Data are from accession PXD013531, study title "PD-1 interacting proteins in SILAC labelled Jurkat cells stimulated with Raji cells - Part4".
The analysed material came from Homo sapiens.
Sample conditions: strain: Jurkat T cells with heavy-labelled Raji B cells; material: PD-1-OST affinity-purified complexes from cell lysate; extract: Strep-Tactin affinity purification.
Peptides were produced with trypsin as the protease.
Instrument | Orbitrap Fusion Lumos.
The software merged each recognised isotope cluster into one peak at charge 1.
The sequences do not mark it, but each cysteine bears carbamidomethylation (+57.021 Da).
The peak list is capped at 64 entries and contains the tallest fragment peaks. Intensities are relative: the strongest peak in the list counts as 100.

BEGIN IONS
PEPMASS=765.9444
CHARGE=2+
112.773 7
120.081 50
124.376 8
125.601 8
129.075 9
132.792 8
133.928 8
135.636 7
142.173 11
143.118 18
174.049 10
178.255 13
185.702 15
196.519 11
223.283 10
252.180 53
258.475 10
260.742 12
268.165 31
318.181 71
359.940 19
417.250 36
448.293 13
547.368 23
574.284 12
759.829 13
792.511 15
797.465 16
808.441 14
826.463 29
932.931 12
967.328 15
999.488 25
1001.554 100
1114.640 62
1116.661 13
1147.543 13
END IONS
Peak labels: 120.081 [F immonium], 143.118 [a2], 252.180 [y2], 318.181 [b3], 417.250 [b4], 547.368 [y5], 797.465 [y7], 1001.554 [y9], 1114.640 [y10]
Assignment: GIFVIGFSYPVVPK(+8), 90%
PTMs: a heavy SILAC label on K14 | Calculated mass: 1529.8737 Da | Share of listed intensity explained: 54% | Backbone bonds with an ion: 6 of 13 | Protein match: 2-amino-3-ketobutyrate coenzyme A ligase, mitochondrial (GCAT, O75600) | Organism: Homo sapiens | Measured neutral mass: 1529.874 Da | Stretches of unproven order: G1-F3, G6-F7, S8-Y9, P10-V12, P13-K14